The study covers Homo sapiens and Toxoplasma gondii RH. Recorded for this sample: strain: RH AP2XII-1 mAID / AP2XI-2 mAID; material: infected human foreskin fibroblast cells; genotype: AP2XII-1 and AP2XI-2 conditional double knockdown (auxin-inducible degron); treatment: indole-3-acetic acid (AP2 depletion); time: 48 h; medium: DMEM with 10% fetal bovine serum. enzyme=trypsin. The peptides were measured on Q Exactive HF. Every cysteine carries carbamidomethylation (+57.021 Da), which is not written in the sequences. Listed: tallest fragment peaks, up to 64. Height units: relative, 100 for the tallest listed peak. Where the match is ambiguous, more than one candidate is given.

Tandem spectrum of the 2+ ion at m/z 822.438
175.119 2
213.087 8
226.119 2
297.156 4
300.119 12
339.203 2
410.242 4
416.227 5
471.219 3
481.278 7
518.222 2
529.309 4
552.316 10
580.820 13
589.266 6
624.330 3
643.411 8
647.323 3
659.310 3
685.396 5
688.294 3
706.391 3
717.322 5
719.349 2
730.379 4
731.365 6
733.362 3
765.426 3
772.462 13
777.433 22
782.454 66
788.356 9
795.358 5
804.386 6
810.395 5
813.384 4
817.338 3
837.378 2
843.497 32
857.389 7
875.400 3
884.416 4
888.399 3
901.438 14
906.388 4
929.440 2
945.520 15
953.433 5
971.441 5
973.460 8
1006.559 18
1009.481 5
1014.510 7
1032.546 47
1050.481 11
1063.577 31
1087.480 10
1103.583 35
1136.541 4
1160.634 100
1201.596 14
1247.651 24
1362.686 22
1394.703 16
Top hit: LAPDSPGYAEAQALLK
Match probability: 99%
Also possible: none in contention
Modifications: none
Bonds covered: 9 of 15
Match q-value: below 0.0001
Source protein: SPX domain-containing protein (BN1205_105540, B6KW32)
Protein's organism: Toxoplasma gondii
Assignments:
175.119 2 n/a
213.087 8 n/a
226.119 2 n/a
297.156 4 n/a
300.119 12 int PDS
339.203 2 n/a
410.242 4 n/a
416.227 5 n/a
471.219 3 n/a
481.278 7 n/a
518.222 2 int PGYAE
529.309 4 n/a
552.316 10 n/a
580.820 13 y11(2+)
589.266 6 int PGYAEA
624.330 3 y12(2+)
643.411 8 y6
647.323 3 n/a
659.310 3 n/a
685.396 5 n/a
688.294 3 n/a
706.391 3 n/a
717.322 5 n/a
719.349 2 n/a
730.379 4 y14(2+)
731.365 6 n/a
733.362 3 n/a
765.426 3 n/a
772.462 13 y7
777.433 22 n/a
782.454 66 n/a
788.356 9 n/a
795.358 5 n/a
804.386 6 n/a
810.395 5 n/a
813.384 4 n/a
817.338 3 n/a
837.378 2 n/a
843.497 32 y8
857.389 7 n/a
875.400 3 n/a
884.416 4 n/a
888.399 3 n/a
901.438 14 n/a
906.388 4 n/a
929.440 2 n/a
945.520 15 n/a
953.433 5 n/a
971.441 5 n/a
973.460 8 n/a
1006.559 18 y9
1009.481 5 n/a
1014.510 7 n/a
1032.546 47 n/a
1050.481 11 n/a
1063.577 31 y10
1087.480 10 n/a
1103.583 35 n/a
1136.541 4 n/a
1160.634 100 y11
1201.596 14 n/a
1247.651 24 y12
1362.686 22 y13
1394.703 16 n/a
Probable co-eluting peptide: APQIAAPGAPAQGSFASYPGVIGPSR (3+), giving 175.119 = y1; 297.156 = b3; 410.242 = b4; 416.227 = y4; 481.278 = b5; 529.309 = y5; 552.316 = b6; 685.396 = y7; 706.391 = b8; 782.454 = y8; 945.520 = b11; 1032.546 = y10; 1103.583 = y11; 1394.703 = y14